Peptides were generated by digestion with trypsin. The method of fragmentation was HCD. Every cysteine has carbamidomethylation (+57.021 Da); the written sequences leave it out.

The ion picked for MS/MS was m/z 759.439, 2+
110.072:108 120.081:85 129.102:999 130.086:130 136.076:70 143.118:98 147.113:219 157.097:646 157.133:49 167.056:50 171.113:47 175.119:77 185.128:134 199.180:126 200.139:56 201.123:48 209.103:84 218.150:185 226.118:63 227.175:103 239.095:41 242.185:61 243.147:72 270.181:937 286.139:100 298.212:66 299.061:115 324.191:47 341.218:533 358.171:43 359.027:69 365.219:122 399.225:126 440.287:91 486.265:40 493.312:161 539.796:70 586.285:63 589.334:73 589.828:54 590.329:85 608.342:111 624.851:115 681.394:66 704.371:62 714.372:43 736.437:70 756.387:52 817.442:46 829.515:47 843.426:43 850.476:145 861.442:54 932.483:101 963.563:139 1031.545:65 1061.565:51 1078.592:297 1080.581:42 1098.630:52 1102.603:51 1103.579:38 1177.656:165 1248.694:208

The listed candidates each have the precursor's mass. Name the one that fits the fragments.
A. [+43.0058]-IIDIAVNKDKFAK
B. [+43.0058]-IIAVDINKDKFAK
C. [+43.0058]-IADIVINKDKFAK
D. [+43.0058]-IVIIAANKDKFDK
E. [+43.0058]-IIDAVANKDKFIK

B
Number of matched b and y ions: 12 for A, 19 for B, 10 for C, 3 for D and 7 for E.

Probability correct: 0.99
Labelled peaks:
120.081	immonium F
129.102	a(1)
130.086	y(1)-NH3
143.118	internal AV-CO
147.113	y(1)
157.097	b(1)
157.133	internal IA-CO
171.113	internal AV
185.128	internal IA
200.139	y(2)-H2O
201.123	y(2)-NH3
218.150	y(2)
242.185	a(2)
243.147	internal NK
270.181	b(2)
286.139	internal AVD
341.218	b(3)
358.171	internal NKD
365.219	y(3)
399.225	internal IAVD
440.287	b(4)
486.265	internal NKDK
493.312	y(4)
539.796	y(9)++
589.334	y(10)++
590.329	y(5)-H2O
608.342	y(5)
624.851	y(11)++
681.394	y(12)++
736.437	y(6)
850.476	y(7)
963.563	y(8)
1061.565	y(9)-NH3
1078.592	y(9)
1177.656	y(10)
1248.694	y(11)